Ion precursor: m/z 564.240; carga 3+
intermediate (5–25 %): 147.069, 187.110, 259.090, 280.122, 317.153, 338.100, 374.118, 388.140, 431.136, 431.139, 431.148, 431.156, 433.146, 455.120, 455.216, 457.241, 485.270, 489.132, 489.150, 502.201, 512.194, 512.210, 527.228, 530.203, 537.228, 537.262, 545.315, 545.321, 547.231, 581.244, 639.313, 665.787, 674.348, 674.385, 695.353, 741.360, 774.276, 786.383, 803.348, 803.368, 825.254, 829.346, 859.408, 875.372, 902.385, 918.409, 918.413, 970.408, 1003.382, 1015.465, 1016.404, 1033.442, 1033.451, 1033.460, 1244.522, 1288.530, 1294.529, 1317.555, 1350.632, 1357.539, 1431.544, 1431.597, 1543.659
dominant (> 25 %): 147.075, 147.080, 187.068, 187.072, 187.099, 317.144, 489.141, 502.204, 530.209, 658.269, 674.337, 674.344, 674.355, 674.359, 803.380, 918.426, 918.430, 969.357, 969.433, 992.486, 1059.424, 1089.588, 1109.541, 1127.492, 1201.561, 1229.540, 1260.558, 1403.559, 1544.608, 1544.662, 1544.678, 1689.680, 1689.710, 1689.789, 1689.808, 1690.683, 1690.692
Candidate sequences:
1. GEEDVQDDEERELQ - 99%
Modified residues: none; Molecular formula: C66H103N19O33; Explained intensity: 26%; Bonds covered: 10 of 13; Protein's organism: Homo sapiens; Neutral mass: 1689.698 Da; Residues the ladder does not order: G1-E2, E3-D4, R11-E12
Interpreted peaks: y1 (147.075), b2 (187.072), int EED (374.118), b4 (431.139), int DDEE (489.141), b5-H2O (512.194), b5 (530.209), y4 (545.315), y9++ (581.244), b6 (658.269), y5 (674.348), y6-NH3 (786.383), y6 (803.380), y7 (918.413), y8-H2O (1015.465), y8-NH3 (1016.404), y8 (1033.442), y10 (1260.558), y11-H2O (1357.539), a12 (1403.559), b12 (1431.544), b13 (1544.608), precursor (1690.692)

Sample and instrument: The sample was sourced from Homo sapiens. Recorded for this sample: run type: fraction series; strain: IHW09023; material: HLA-homozygous B lymphoblastoid cells; medium: RPMI with 15% fetal bovine serum and sodium pyruvate; extract: HLA-DQ-bound peptides (SPVL3 antibody affinity eluate); fraction: RP-HPLC fraction 17. The peptides under study were measured in the absence of a protease digestion step. The measurements were made on TripleTOF 5600.